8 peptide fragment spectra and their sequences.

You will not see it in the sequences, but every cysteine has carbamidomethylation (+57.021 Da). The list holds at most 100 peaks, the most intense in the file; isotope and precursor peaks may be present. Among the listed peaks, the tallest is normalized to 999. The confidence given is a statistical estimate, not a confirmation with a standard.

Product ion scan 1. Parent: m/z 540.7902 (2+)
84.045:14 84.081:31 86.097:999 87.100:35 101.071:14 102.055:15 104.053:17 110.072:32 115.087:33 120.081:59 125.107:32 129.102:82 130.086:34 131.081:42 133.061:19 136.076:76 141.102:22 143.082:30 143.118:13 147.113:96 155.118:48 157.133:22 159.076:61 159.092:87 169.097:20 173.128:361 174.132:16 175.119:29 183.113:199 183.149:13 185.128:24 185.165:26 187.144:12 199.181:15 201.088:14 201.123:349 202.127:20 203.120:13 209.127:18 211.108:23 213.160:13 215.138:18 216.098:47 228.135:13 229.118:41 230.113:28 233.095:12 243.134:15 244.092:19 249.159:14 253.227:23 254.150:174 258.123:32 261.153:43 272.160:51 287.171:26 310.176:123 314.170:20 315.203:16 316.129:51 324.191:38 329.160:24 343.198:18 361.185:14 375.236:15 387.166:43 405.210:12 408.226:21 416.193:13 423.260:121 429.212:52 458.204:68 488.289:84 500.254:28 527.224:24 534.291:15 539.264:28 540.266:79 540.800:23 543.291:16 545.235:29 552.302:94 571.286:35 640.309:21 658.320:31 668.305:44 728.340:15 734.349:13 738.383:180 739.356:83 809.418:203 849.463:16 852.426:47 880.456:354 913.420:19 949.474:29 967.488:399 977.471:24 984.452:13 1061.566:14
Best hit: LSAAWELYK
Est. probability: 0.99
Other candidates: -
Mods: none
Calculated monoisotopic mass: 1079.5651 Da
Share of listed intensity explained: 77%
Ion assignments: 147.113 is y1, 310.176 is y2, 423.260 is y3, 552.302 is y4, 738.383 is y5, 809.418 is y6, 405.210 is y6^2, 880.456 is y7, 967.488 is y8, 201.123 is b2, 272.160 is b3, 343.198 is b4, 658.320 is b6, 129.102 is y1-H2O, 130.086 is y1-NH3, 534.291 is y4-H2O, 361.185 is y5-NH3^2, 949.474 is y8-H2O, 183.113 is b2-H2O, 254.150 is b3-H2O, 640.309 is b6-H2O, 173.128 is a2, 315.203 is a4, 115.087 is int. AA-CO, 131.081 is int. SA-CO, 143.082 is int. AA, 159.076 is int. SA, 215.138 is int. EL-CO, 230.113 is int. SAA, 243.134 is int. EL, 258.123 is int. AW, 316.129 is int. WE, 329.160 is int. AAW, 387.166 is int. AWE, 416.193 is int. SAAW, 429.212 is int. WEL, 458.204 is int. AAWE, 500.254 is int. AWEL, 84.045 is imm. E-H2O, 84.081 is imm. K-NH3, 86.097 is imm. L/I, 102.055 is imm. E, 136.076 is imm. Y, 159.092 is imm. W, 87.100 is imm. L/I isotope, 174.132 is a2 isotope, 202.127 is b2 isotope

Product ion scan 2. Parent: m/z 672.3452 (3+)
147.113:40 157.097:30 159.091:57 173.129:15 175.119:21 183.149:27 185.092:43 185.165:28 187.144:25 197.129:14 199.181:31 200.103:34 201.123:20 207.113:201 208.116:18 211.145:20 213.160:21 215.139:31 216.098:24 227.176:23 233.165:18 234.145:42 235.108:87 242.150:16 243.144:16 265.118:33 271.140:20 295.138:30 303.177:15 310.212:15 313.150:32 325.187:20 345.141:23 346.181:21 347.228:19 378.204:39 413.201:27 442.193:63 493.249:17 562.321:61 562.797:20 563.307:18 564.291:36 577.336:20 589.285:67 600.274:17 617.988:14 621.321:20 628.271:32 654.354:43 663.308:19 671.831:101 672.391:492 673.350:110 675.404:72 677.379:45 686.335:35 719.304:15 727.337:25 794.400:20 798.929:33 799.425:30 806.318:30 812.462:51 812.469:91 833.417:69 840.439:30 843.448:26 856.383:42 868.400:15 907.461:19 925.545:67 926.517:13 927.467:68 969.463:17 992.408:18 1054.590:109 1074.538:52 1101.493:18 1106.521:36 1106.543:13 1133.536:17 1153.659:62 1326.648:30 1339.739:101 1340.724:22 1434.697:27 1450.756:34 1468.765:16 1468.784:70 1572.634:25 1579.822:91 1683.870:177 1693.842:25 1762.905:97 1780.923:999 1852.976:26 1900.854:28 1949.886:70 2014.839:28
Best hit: YAPSQEWVEIHLSQLSK
Est. probability: 0.99
Other candidates: -
Mods: none
Calculated monoisotopic mass: 2014.0160 Da
Share of listed intensity explained: 54%
Ion assignments: 147.113 is y1, 234.145 is y2, 347.228 is y3, 562.321 is y5, 675.404 is y6, 812.462 is y7, 925.545 is y8, 1054.590 is y9, 1153.659 is y10, 577.336 is y10^2, 1339.739 is y11, 1468.784 is y12, 798.929 is y13^2, 1683.870 is y14, 1780.923 is y15, 617.988 is y16^3, 235.108 is b2, 1579.822 is y13-NH3, 1762.905 is y15-H2O, 207.113 is a2, 157.097 is int. PS-CO, 173.129 is int. LS-CO, 185.092 is int. PS, 201.123 is int. LS, 216.098 is int. SQ, 242.150 is int. QL, 295.138 is int. PSQ-H2O, 313.150 is int. PSQ, 345.141 is int. SQE, 442.193 is int. PSQE, 628.271 is int. PSQEW, 727.337 is int. PSQEWV, 159.091 is imm. W, 208.116 is a2 isotope, 799.425 is y13^2 isotope

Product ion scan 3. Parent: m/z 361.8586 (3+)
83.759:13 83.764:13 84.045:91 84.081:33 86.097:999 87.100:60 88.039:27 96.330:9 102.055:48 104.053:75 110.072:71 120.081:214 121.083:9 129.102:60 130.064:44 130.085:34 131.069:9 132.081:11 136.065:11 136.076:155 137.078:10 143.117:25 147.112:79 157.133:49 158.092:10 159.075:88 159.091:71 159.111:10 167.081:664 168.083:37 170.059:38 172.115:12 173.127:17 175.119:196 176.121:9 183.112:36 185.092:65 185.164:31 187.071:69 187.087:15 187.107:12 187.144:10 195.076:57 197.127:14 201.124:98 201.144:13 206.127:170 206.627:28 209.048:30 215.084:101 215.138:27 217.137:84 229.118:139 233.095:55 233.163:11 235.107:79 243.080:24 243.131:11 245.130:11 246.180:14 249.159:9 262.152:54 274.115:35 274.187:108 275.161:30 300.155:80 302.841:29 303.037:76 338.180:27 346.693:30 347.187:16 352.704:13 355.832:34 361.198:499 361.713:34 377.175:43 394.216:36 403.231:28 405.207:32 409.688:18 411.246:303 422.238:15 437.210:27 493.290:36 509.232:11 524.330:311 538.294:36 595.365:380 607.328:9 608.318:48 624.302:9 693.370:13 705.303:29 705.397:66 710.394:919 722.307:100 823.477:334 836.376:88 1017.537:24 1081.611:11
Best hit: EMIDALHVR
Est. probability: 0.99
Other candidates: -
Mods: none
Calculated monoisotopic mass: 1082.5543 Da
Share of listed intensity explained: 57%
Ion assignments: 175.119 is y1, 274.187 is y2, 411.246 is y3, 206.127 is y3^2, 524.330 is y4, 595.365 is y5, 710.394 is y6, 823.477 is y7, 158.092 is y1-NH3, 394.216 is y3-NH3, 693.370 is y6-NH3, 346.693 is y6-H2O^2, 347.187 is y6-NH3^2, 243.080 is b2-H2O, 102.055 is a1, 233.095 is a2, 159.075 is int. DA-CO, 187.071 is int. DA, 201.124 is int. ID-CO, 217.137 is int. MI-CO, 229.118 is int. ID, 245.130 is int. MI, 300.155 is int. IDA, 84.045 is imm. E-H2O, 86.097 is imm. L/I, 88.039 is imm. D, 104.053 is imm. M, 110.072 is imm. H, 87.100 is imm. L/I isotope, 176.121 is y1 isotope, 206.627 is y3^2 isotope

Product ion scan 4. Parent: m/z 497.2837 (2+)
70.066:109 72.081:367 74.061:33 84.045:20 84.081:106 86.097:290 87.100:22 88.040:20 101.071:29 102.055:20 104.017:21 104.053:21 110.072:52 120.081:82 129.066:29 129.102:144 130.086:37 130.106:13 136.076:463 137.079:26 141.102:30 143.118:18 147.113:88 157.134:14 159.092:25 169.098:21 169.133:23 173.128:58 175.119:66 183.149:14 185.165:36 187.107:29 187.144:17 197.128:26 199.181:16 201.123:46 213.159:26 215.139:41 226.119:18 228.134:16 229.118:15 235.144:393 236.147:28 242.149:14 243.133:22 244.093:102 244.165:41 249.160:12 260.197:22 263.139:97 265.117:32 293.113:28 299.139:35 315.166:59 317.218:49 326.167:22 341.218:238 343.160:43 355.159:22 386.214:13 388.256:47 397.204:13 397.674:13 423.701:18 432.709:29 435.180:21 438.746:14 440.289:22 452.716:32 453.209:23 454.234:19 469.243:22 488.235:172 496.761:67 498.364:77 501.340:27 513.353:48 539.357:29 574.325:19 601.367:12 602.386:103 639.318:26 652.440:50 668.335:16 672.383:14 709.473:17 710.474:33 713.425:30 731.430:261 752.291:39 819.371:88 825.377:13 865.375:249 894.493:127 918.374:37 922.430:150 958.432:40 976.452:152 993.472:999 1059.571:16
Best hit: VYETLAGIK
Est. probability: 0.99
Other candidates: -
Mods: none
Calculated monoisotopic mass: 992.5542 Da
Share of listed intensity explained: 41%
Ion assignments: 147.113 is y1, 260.197 is y2, 317.218 is y3, 388.256 is y4, 501.340 is y5, 602.386 is y6, 731.430 is y7, 894.493 is y8, 263.139 is b2, 129.102 is y1-H2O, 130.086 is y1-NH3, 713.425 is y7-H2O, 438.746 is y8-H2O^2, 235.144 is a2, 242.149 is int. LAG, 72.081 is imm. V, 74.061 is imm. T, 84.045 is imm. E-H2O, 84.081 is imm. K-NH3, 86.097 is imm. L/I, 102.055 is imm. E, 136.076 is imm. Y, 87.100 is imm. L/I isotope, 130.106 is y1-H2O isotope, 137.079 is imm. Y isotope, 236.147 is a2 isotope

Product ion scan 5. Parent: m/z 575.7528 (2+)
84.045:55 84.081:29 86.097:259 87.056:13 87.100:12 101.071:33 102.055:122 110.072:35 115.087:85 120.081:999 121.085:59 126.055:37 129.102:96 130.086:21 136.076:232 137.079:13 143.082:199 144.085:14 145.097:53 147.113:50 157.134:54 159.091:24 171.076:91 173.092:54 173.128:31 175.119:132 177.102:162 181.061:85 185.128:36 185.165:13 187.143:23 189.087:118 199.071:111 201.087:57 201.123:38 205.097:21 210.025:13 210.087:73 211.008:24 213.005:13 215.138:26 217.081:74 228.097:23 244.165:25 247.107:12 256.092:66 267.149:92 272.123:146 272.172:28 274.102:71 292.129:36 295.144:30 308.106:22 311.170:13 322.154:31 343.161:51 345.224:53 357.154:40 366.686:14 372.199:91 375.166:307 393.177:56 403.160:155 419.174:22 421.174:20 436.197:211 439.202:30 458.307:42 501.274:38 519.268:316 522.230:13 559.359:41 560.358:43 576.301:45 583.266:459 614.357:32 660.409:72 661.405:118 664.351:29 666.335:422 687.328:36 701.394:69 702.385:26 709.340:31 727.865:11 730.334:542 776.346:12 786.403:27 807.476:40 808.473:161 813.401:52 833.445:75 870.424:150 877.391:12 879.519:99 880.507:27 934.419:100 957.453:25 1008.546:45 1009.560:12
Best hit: ESGFFFNM(+15.99)R
Est. probability: 0.99
Other candidates: -
Mods: oxidation on M8
Calculated monoisotopic mass: 1149.4913 Da
Share of listed intensity explained: 54%
Ion assignments: 175.119 is y1, 322.154 is y2, 436.197 is y3, 583.266 is y4, 730.334 is y5, 877.391 is y6, 439.202 is y6^2, 934.419 is y7, 217.081 is b2, 274.102 is b3, 421.174 is b4, 372.199 is y3-CH4SO, 419.174 is y3-NH3, 519.268 is y4-CH4SO, 666.335 is y5-CH4SO, 357.154 is y5-NH3^2, 813.401 is y6-CH4SO, 870.424 is y7-CH4SO, 957.453 is y8-CH4SO, 199.071 is b2-H2O, 256.092 is b3-H2O, 403.160 is b4-H2O, 102.055 is a1, 189.087 is a2, 393.177 is a4, 292.129 is int. SGF, 84.045 is imm. E-H2O, 87.056 is imm. N, 120.081 is imm. F, 121.085 is imm. F isotope

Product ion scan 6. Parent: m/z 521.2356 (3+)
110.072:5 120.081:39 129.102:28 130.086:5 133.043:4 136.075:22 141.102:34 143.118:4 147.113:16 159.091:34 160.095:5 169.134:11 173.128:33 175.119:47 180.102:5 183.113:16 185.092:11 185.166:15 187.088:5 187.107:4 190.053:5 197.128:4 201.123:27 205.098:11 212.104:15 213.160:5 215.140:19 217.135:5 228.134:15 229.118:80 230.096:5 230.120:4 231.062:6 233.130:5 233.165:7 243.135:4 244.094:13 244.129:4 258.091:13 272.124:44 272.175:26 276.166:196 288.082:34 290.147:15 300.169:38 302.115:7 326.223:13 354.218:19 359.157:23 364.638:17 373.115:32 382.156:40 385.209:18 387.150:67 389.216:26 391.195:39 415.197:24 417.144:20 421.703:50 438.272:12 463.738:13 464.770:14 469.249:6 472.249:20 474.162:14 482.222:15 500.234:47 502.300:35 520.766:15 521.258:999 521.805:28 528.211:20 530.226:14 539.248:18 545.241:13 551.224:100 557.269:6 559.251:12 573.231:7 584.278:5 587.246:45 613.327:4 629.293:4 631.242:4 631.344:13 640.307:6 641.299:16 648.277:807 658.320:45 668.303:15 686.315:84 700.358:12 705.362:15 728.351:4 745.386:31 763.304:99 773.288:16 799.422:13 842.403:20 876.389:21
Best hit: LWDDGVIDPCDTR
Est. probability: 0.99
Other candidates: -
Mods: only the fixed ones
Calculated monoisotopic mass: 1560.6879 Da
Share of listed intensity explained: 52%
Ion assignments: 175.119 is y1, 276.166 is y2, 391.195 is y3, 551.224 is y4, 648.277 is y5, 763.304 is y6, 382.156 is y6^2, 876.389 is y7, 300.169 is b2, 415.197 is b3, 530.226 is b4, 587.246 is b5, 686.315 is b6, 668.303 is b6-H2O, 272.175 is a2, 559.251 is a5, 658.320 is a6, 185.166 is int. VI-CO, 201.123 is int. ID-CO, 213.160 is int. VI, 229.118 is int. ID, 230.096 is int. PC-CO, 231.062 is int. DD, 258.091 is int. PC, 272.124 is int. DGV, 288.082 is int. DDG, 302.115 is int. WD, 373.115 is int. DPC, 385.209 is int. DGVI, 387.150 is int. DDGV, 417.144 is int. WDD, 474.162 is int. WDDG, 133.043 is imm. C(cam), 159.091 is imm. W, 160.095 is imm. W isotope, 230.120 is int. ID isotope

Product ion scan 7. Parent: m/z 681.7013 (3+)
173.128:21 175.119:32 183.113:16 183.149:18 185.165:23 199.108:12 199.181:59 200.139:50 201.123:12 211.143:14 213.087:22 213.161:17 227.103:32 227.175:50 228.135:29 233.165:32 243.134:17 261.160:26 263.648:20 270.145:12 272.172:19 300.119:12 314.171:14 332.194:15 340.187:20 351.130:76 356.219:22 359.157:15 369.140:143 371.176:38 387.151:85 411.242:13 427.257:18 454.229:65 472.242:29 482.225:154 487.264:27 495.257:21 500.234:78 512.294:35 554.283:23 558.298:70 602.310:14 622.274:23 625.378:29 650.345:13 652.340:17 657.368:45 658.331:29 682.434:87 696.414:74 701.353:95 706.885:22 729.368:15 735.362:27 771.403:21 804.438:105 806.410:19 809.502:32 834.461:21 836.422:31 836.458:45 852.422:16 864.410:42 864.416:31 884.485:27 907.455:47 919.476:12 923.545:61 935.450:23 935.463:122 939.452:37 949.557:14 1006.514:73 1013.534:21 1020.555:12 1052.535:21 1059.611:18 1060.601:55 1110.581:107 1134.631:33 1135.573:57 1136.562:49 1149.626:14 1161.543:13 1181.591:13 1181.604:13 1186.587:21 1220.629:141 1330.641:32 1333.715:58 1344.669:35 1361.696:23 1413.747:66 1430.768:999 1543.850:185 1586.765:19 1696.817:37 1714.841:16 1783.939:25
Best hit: (-17.03)-QTSSLIPLCHNIALTHVR
Est. probability: 0.99
Other candidates: -
Mods: cyclisation to pyroglutamate on the N-terminus
Calculated monoisotopic mass: 2042.0731 Da
Share of listed intensity explained: 56%
Ion assignments: 175.119 is y1, 411.242 is y3, 512.294 is y4, 625.378 is y5, 696.414 is y6, 809.502 is y7, 923.545 is y8, 1060.601 is y9, 1220.629 is y10, 1333.715 is y11, 1430.768 is y12, 1543.850 is y13, 213.087 is b2, 300.119 is b3, 387.151 is b4, 500.234 is b5, 602.310 is y10-NH3^2, 1413.747 is y12-NH3, 706.885 is y12-H2O^2, 369.140 is b4-H2O, 482.225 is b5-H2O, 1330.641 is b12-NH3, 359.157 is a4, 472.242 is a5, 173.128 is int. SL-CO, 183.113 is int. SL-H2O, 183.149 is int. IP-CO, 199.181 is int. LI-CO, 200.139 is int. NI-CO, 201.123 is int. SL, 211.143 is int. IP, 227.175 is int. LI, 228.135 is int. NI, 371.176 is int. PLC, 622.274 is int. PLCHN, 735.362 is int. PLCHNI

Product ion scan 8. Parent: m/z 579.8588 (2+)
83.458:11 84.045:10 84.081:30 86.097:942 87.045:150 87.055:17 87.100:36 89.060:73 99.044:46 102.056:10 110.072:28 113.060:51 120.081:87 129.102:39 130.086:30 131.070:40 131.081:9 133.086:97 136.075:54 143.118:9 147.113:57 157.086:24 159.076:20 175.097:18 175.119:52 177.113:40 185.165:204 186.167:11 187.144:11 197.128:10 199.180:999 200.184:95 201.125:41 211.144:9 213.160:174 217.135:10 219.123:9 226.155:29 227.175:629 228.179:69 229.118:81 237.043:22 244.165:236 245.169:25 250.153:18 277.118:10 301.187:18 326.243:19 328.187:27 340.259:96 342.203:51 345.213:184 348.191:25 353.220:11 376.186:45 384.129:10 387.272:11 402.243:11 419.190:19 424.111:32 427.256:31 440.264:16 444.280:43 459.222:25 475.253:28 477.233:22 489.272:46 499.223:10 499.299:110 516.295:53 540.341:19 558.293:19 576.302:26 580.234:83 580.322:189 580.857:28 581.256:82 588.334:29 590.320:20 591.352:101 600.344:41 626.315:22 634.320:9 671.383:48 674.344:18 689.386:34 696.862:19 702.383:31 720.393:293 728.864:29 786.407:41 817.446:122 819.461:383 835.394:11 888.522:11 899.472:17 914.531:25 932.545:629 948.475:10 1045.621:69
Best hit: IIIVEFVTPK
Est. probability: 0.99
Other candidates: -
Mods: none
Calculated monoisotopic mass: 1157.7060 Da
Share of listed intensity explained: 74%
Ion assignments: 147.113 is y1, 244.165 is y2, 345.213 is y3, 444.280 is y4, 591.352 is y5, 720.393 is y6, 819.461 is y7, 932.545 is y8, 1045.621 is y9, 227.175 is b2, 340.259 is b3, 129.102 is y1-H2O, 130.086 is y1-NH3, 226.155 is y2-H2O, 328.187 is y3-NH3, 427.256 is y4-NH3, 702.383 is y6-H2O, 914.531 is y8-H2O, 199.180 is a2, 185.165 is int. IV-CO, 213.160 is int. IV, 229.118 is int. VE, 277.118 is int. EF, 326.243 is int. IIV, 342.203 is int. IVE, 348.191 is int. FVT, 376.186 is int. VEF, 475.253 is int. VEFV, 477.233 is int. EFVT, 489.272 is int. IVEF, 84.045 is imm. E-H2O, 84.081 is imm. K-NH3, 86.097 is imm. L/I, 102.056 is imm. E, 120.081 is imm. F, 87.100 is imm. L/I isotope, 186.167 is int. IV-CO isotope, 200.184 is a2 isotope, 228.179 is b2 isotope, 245.169 is y2 isotope

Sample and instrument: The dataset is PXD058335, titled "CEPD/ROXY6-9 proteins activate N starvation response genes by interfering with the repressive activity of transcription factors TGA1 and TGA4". The sample was sourced from Arabidopsis thaliana. The proteins underwent trypsin digestion. MS used: Q Exactive HF. Fragment peaks have been charge-reduced to 1+ wherever their charge could be determined.